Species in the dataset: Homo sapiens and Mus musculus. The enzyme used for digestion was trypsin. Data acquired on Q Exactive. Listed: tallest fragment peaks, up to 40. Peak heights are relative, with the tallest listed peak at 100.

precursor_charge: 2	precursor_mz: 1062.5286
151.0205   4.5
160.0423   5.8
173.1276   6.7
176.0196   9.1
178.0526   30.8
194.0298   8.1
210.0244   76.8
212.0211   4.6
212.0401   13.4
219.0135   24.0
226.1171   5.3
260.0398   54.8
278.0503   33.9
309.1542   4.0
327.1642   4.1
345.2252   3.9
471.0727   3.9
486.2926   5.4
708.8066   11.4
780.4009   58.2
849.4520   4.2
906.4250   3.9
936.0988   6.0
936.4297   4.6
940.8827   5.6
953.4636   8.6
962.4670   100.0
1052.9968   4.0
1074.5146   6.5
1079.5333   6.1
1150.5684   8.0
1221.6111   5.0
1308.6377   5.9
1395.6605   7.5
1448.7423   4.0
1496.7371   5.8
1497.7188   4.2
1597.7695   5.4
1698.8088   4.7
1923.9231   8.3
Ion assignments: [(962.4670, "y19^2+"), (953.4636, "y19-H2O^2+"), (1923.9231, "y19"), (1150.5684, "y10"), (1395.6605, "y13"), (173.1276, "a2"), (1079.5333, "y9"), (1308.6377, "y12"), (1496.7371, "y14"), (1597.7695, "y15"), (226.1171, "internal PGA"), (1221.6111, "y11"), (1698.8088, "y16"), (849.4520, "y7"), (327.1642, "internal PGAT")]
Assignment: TVPGATTTSSAATETMENVKK (prob. 99%)
PTMs: none
Elemental formula: C87H150N24O35S
Calculated mass: 2123.0416 Da
Error: +0.5 ppm
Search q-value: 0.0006
Source protein: Transcription initiation factor TFIID subunit 4 (TAF4, O00268)
Position in protein: 575-595
Organism: Homo sapiens
Measured neutral mass: 2123.043 Da